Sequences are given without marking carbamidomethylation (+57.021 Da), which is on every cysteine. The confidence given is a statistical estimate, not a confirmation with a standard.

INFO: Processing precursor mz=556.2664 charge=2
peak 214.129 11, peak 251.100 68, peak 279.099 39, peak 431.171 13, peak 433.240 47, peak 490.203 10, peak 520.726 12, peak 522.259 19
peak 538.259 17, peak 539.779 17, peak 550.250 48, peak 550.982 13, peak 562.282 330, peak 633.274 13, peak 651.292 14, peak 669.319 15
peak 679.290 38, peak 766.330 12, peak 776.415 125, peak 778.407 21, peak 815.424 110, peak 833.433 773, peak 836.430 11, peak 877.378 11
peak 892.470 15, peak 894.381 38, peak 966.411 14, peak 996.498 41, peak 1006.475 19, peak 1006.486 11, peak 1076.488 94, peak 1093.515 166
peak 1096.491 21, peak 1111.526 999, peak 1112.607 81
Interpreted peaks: 1111.526 (prec) | 833.433 (y7) | 562.282 (y5) | 776.415 (y6) | 815.424 (y7-H2O) | 251.100 (a2) | 550.250 (b4) | 433.240 (y4) | 996.498 (y8) | 279.099 (b2) | 679.290 (b5) | 894.381 (b7) | 522.259 (a4) | 766.330 (b6)
Likeliest peptide: DYGK(+86.04)ESQAK - 90%
Monoisotopic mass: 1110.5193 Da
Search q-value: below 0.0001
Protein: Small ribosomal subunit protein eS12 (Rps12, P63323)
Location: 113-121
Species: Mus musculus
Precursor neutral mass: 1110.518 Da

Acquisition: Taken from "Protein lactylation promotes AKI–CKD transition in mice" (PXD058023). In terms of species, the sample is from Mus musculus. Sample details: material: kidney. Proteins were subjected to digestion with trypsin. The instrument in this experiment was timsTOF Pro. Fragment m/z values are singly charged equivalents where a charge could be assigned, and as recorded otherwise.